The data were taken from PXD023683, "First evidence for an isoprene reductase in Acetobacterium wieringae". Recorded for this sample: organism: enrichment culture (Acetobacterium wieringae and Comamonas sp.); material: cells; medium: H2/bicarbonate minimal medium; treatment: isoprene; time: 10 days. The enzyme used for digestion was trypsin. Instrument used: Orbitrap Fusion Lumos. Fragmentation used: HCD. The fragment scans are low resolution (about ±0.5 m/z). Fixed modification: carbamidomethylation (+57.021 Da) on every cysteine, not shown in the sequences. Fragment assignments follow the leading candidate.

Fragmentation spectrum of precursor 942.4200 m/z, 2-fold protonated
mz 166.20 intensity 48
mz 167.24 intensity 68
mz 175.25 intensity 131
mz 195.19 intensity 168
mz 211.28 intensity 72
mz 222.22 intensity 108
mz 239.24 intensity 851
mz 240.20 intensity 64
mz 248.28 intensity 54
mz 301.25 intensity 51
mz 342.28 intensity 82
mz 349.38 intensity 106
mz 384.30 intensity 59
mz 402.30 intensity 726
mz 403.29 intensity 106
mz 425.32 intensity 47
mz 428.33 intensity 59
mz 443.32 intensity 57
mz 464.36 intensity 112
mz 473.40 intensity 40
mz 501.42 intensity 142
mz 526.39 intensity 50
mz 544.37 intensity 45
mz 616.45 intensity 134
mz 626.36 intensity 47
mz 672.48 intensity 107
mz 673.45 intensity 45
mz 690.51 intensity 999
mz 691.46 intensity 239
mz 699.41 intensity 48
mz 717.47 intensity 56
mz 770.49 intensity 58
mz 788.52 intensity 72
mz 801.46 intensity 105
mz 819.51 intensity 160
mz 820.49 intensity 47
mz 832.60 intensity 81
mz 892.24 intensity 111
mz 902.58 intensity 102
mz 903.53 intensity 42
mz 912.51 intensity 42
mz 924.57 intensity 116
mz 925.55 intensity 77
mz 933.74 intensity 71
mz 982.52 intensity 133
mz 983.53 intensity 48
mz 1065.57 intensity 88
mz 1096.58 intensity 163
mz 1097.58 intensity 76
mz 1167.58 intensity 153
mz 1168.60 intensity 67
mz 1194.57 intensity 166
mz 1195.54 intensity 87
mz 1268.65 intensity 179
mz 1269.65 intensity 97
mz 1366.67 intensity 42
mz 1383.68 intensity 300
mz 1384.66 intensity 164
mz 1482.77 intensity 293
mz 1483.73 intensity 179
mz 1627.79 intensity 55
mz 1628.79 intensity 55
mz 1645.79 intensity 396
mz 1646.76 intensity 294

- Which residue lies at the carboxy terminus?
  K, that is, lysine.

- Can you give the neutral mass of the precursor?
  From (m/z − 1.00728) × 2 we get 1882.825 Da.

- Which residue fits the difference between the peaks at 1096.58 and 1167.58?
  A difference of 71.00 is observed; it matches alanine (A), residue mass 71.04.

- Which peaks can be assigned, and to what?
  211.28 is a2; 222.22 is b2-NH3; 239.24 is b2; 248.28 is y2; 349.38 is y3; 384.30 is b3-H2O; 402.30 is b3; 403.29 is b3 isotope; 464.36 is y4; 473.40 is a4; 501.42 is b4; 616.45 is b5; 672.48 is y6-H2O; 690.51 is y6; 691.46 is y6 isotope; 699.41 is b6-H2O; 717.47 is b6; 770.49 is b7-H2O; 788.52 is b7; 801.46 is y7-H2O; 819.51 is y7; 820.49 is y7 isotope; 892.24 is y15^2; 902.58 is b8; 903.53 is b8 isotope; 933.74 is precursor-H2O^2; 982.52 is y8; 983.53 is y8 isotope; 1065.57 is b9; 1096.58 is y9; 1097.58 is y9 isotope; 1167.58 is y10; 1168.60 is y10 isotope; 1194.57 is b10; 1195.54 is b10 isotope; 1268.65 is y11; 1269.65 is y11 isotope; 1366.67 is y12-NH3; 1383.68 is y12; 1384.66 is y12 isotope; 1482.77 is y13; 1483.73 is y13 isotope; 1627.79 is y14-H2O; 1645.79 is y14; 1646.76 is y14 isotope

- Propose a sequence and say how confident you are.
  THYVDTANYEPEDTTK
Estimated probability: 0.99

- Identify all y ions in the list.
  y2, y3, y4, y6, y7, y8, y9, y10, y11, y12, y13, y14 and y15.

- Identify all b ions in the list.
  b2, b3, b4, b5, b6, b7, b8, b9 and b10.

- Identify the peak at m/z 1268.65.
  It is y11 at m/z 1268.65: the last 11 residues (TANYEPEDTTK), charge 1+.